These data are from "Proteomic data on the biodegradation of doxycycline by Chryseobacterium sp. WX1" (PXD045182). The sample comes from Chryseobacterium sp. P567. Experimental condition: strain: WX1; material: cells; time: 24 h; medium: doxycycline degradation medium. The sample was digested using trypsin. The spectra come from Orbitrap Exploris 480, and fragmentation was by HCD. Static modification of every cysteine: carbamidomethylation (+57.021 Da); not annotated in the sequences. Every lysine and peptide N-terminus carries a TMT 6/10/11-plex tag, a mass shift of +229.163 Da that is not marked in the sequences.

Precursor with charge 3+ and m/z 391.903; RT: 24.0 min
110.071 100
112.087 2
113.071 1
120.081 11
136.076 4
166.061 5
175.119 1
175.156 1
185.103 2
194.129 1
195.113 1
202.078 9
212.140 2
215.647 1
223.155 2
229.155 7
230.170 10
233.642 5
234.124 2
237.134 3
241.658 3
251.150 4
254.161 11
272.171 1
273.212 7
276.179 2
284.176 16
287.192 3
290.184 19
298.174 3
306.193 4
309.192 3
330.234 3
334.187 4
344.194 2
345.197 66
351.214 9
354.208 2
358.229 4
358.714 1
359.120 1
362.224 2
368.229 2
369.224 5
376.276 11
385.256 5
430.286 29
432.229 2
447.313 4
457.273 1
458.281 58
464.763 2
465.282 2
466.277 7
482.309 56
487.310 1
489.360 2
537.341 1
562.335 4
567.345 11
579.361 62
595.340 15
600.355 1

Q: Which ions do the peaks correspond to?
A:
  229.16 y2 +PL
  385.26 y3 +R
  482.31 y4 +P
  241.66 y4^2
  579.36 y5 +P
  290.18 y5^2
  358.71 y6^2 +H
  345.20 b1 +D
  458.28 b2 +I
  595.34 b3 +H
  298.17 b3^2
  368.23 y3-17
  465.28 y4-17
  562.34 y5-17
  464.76 b6-17^2
  430.29 a2
  567.35 a3
  195.11 internal PP
  223.16 internal IH-28
  251.15 internal IH
  254.16 internal PR
  351.21 internal PPR
  110.07 H immonium
  112.09 R-17 immonium
  230.17 intact tag

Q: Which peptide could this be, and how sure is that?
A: DIHPPRPL 99%

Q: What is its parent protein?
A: Bifunctional nuclease family protein (EG352_04235, A0AAD1DTR3, Chryseobacterium indologenes), residues 53 to 60; it is shared, with other genes numbering 4.

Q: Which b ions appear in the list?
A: b1, b2 and b3.